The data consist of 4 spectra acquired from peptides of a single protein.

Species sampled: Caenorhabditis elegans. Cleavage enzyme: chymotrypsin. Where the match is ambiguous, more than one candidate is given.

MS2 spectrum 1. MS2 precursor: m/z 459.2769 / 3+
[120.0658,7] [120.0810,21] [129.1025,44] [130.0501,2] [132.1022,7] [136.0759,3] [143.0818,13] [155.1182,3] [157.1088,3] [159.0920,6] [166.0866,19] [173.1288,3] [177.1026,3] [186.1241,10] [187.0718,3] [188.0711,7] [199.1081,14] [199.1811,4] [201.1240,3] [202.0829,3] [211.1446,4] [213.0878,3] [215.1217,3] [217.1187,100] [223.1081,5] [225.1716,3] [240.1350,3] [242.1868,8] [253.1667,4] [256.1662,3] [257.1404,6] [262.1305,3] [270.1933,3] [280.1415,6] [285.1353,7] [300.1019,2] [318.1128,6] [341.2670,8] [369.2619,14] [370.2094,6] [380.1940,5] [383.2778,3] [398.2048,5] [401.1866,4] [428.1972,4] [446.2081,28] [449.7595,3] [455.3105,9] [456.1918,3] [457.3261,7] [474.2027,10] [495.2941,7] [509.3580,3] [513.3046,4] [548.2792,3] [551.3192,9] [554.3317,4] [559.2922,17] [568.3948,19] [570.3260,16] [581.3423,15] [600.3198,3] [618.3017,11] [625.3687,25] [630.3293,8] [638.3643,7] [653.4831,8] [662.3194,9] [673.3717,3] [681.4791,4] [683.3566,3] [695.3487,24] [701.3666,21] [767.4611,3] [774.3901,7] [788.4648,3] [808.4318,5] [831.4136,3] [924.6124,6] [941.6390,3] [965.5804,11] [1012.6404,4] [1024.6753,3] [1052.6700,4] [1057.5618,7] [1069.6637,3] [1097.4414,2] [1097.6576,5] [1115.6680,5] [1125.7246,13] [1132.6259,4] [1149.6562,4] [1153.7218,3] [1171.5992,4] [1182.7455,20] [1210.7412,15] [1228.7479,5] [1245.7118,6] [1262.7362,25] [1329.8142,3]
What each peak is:
120.0810: immonium F
166.0866: y1+
199.1811: a2+
223.1081: y2+
383.2778: b3+
455.3105: int(LRGK)
568.3948: b5+
653.4831: a6+
681.4791: b6+
695.3487: y6+
808.4318: y7+
924.6124: b8+
1024.6753: a9+
1052.6700: b9+
1125.7246: a10+
1132.6259: y10-NH3+
1149.6562: y10+
1153.7218: b10+
1182.7455: a11+
1210.7412: b11+
1245.7118: y11-NH3+
1262.7362: y11+
Top candidate: ILRGKISRQTGF
Match probability: 0.99

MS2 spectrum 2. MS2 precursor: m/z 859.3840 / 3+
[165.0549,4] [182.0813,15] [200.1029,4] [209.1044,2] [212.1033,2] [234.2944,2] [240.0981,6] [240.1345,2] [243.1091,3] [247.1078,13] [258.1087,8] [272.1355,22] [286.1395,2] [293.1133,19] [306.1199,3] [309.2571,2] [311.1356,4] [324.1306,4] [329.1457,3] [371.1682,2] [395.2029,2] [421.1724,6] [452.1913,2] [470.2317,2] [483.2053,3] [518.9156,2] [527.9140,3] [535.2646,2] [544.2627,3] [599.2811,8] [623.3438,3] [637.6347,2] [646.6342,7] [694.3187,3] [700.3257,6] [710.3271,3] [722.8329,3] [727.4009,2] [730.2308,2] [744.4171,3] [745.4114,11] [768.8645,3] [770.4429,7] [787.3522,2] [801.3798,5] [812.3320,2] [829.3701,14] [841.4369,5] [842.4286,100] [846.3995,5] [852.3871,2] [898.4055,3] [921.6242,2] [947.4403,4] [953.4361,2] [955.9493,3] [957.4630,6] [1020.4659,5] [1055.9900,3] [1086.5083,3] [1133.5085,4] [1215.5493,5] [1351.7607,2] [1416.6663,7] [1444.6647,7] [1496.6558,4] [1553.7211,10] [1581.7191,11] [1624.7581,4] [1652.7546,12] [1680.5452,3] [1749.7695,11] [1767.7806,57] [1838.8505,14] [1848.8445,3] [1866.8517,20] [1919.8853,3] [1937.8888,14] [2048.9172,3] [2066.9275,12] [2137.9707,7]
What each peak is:
182.0813: y1+
200.1029: int(AQ)
209.1044: int(AH)
240.0981: int(QE-H2O)
258.1087: int(QE)
272.1355: b2+
286.1395: int(ADV)
293.1133: y2-H2O+
311.1356: int(EAQ-H2O)
324.1306: int(HAD)
329.1457: int(EAQ)
421.1724: y3-H2O+
470.2317: b4+
599.2811: b5+
700.3257: b6+
722.8329: b13++
801.3798: a7+
829.3701: b7+
957.4630: b8+
1086.5083: b9+
1133.5085: b21++
1215.5493: b10+
1416.6663: a13+
1444.6647: b13+
1553.7211: a14+
1581.7191: b14+
1624.7581: a15+
1652.7546: b15+
1749.7695: b16-H2O+
1767.7806: b16+
1838.8505: a17+
1848.8445: b17-H2O+
1866.8517: b17+
1919.8853: b18-H2O+
1937.8888: b18+
2048.9172: b19-H2O+
2066.9275: b19+
2137.9707: b20+
Top candidate: RDPTETEKEETGAHADVAEAQEY
Match probability: 0.99

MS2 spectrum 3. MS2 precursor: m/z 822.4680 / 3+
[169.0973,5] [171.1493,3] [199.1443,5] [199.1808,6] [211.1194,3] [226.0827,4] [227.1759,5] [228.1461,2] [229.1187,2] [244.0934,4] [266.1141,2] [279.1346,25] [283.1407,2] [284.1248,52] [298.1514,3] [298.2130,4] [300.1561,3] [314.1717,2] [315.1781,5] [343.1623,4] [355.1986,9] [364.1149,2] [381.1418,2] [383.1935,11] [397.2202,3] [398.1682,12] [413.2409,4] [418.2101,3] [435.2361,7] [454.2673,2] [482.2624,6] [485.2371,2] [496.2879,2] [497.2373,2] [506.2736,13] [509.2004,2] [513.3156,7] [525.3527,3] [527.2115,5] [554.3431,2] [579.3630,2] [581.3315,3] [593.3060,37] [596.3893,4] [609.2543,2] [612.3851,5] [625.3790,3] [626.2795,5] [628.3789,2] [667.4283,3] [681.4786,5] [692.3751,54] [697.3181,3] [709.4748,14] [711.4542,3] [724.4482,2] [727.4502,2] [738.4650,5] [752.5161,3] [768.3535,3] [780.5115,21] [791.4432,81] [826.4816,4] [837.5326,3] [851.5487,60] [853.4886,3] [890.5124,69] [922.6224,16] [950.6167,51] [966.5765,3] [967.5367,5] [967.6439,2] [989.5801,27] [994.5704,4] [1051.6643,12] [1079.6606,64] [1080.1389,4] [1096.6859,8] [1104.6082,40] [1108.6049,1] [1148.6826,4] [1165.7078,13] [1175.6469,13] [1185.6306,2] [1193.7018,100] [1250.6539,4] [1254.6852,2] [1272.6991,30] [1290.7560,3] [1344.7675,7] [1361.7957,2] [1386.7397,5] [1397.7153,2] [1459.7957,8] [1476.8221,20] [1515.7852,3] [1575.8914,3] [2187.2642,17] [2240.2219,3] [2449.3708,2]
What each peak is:
169.0973: int(PA)
171.1493: int(VV-CO)
199.1443: int(VV)
199.1808: a2+
226.0827: int(EN-H2O)
227.1759: b2+
228.1461: int(AR)
229.1187: int(VE)
244.0934: int(EN)
279.1346: y2+
283.1407: int(NPA)
284.1248: int(PAD)
298.2130: b3+
300.1561: int(AVE)
314.1717: int(DVV)
315.1781: int(SAR)
343.1623: int(VEN)
383.1935: int(PADV)
398.1682: int(NPAD)
413.2409: int(DVVV)
418.2101: y3-NH3+
435.2361: y3+
482.2624: int(PADVV)
506.2736: y4+
525.3527: b5+
579.3630: b6-NH3+
581.3315: int(PADVVV)
593.3060: y5+
596.3893: b6+
681.4786: a7+
692.3751: y6+
709.4748: b7+
752.5161: a8+
780.5115: b8+
791.4432: y7+
851.5487: b9+
890.5124: y8+
922.6224: a10+
950.6167: b10+
989.5801: y9+
1051.6643: a11+
1079.6606: b11+
1104.6082: y10+
1165.7078: a12+
1175.6469: y11+
1193.7018: b12+
1254.6852: y12-H2O+
1272.6991: y12+
1290.7560: b13+
1344.7675: b14-NH3+
1361.7957: b14+
1386.7397: y13+
1459.7957: b15-NH3+
1476.8221: b15+
1515.7852: y14+
1575.8914: b16+
2187.2642: b22+
Top candidate: LLAARAIAAVENPADVVVVSARPY
Match probability: 0.99

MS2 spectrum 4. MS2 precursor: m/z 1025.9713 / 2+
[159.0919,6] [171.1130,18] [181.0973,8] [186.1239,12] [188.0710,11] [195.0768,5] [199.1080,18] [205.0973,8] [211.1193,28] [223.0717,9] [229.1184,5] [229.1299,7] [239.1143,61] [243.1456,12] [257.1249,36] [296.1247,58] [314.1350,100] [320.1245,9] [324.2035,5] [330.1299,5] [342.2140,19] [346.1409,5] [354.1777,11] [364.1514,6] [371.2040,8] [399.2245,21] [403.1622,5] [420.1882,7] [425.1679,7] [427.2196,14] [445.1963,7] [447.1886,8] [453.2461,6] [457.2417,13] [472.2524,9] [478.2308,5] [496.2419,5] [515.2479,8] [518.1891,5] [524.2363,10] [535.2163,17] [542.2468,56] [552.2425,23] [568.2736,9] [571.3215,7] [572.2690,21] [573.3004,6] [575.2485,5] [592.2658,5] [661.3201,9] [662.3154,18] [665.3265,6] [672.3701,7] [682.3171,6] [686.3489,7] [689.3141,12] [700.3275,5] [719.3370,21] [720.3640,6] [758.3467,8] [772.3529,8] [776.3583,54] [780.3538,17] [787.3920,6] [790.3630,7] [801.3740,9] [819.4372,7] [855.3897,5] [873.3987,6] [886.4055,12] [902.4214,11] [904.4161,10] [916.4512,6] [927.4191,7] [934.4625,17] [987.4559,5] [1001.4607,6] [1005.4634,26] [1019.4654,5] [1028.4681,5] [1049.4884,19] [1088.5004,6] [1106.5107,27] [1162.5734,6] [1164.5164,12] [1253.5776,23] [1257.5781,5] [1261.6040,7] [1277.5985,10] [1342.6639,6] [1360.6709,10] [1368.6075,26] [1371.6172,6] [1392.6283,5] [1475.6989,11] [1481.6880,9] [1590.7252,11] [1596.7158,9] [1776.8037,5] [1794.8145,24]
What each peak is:
159.0919: immonium W
205.0973: y1+
229.1299: a2+
239.1143: b2-H2O+
243.1456: int(GGK)
257.1249: b2+
296.1247: int(PTD-H2O)
314.1350: int(PTD)
320.1245: y2+
330.1299: int(VDD)
342.2140: int(GGKV)
346.1409: int(DFT-H2O)
354.1777: b3+
364.1514: int(DFT)
371.2040: int(QGGK)
427.2196: int(PTDI)
445.1963: int(TDID)
478.2308: int(FTTQ)
542.2468: int(PTDID)
552.2425: b5-H2O+
662.3154: y5+
665.3265: b6-H2O+
689.3141: int(PTDIDF)
719.3370: y6+
758.3467: y7-H2O+
776.3583: y7+
780.3538: b7-H2O+
886.4055: y8-H2O+
904.4161: y8+
927.4191: b8-H2O+
987.4559: y9-H2O+
1005.4634: y9+
1028.4681: b9-H2O+
1088.5004: y10-H2O+
1106.5107: y10+
1253.5776: y11+
1257.5781: b11-H2O+
1368.6075: y12+
1371.6172: b13-H2O+
1481.6880: y13+
1596.7158: y14+
1776.8037: y16-H2O+
1794.8145: y16+
Top candidate: QQPTDIDFTTQGGKVDDW
Match probability: 0.99

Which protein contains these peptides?
Small ribosomal subunit protein uS2 (rps-0, P46769).

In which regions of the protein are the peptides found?
LLAARAIAAVENPADVVVVSARPY (59-82), ILRGKISRQTGF (184-195), RDPTETEKEETGAHADVAEAQEY (210-232), QQPTDIDFTTQGGKVDDW (233-250).

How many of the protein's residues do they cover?
77 of 276 amino acid residues (28%).